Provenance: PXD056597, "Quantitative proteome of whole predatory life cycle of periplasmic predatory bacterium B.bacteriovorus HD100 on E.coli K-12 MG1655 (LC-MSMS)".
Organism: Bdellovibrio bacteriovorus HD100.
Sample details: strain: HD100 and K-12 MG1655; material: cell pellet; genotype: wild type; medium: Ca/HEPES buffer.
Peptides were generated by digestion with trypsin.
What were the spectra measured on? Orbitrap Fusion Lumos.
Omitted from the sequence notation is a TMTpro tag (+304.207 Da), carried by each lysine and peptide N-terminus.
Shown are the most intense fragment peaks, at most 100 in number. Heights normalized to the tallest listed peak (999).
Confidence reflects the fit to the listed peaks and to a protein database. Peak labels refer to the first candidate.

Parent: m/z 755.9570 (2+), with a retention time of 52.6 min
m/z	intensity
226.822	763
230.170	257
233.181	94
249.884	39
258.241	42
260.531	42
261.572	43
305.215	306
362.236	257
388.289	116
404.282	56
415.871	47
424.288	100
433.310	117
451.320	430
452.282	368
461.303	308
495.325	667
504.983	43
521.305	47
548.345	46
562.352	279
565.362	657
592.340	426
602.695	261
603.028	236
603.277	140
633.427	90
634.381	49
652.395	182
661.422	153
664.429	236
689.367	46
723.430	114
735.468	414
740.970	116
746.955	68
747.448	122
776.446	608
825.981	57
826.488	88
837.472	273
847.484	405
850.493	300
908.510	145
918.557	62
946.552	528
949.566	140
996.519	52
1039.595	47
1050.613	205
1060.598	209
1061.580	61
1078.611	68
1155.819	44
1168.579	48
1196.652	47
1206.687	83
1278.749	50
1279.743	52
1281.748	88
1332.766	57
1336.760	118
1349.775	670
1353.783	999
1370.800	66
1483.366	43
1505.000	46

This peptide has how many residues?
9 residues.

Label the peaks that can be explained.
451.320: y1
565.362: y2
664.429: y3
735.468: y4
850.493: y5
949.566: y6
1050.613: y7
362.236: b1
461.303: b2
562.352: b3
661.422: b4
776.446: b5
847.484: b6
946.552: b7
1060.598: b8
433.310: a2
633.427: a4
918.557: a7
746.955: precursor-H2O^2+
747.448: precursor-NH3^2+
305.215: cleaved tag

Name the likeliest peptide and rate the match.
GVTVDAVNK, 0.99

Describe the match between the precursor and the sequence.
Calculated m/z: 755.9579; error: -1.2 ppm.

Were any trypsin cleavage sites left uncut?
Count: 0.

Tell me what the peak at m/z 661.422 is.
The ion at m/z 661.422 is b4, corresponding to the first 4 residues (GVTV), charge 1+.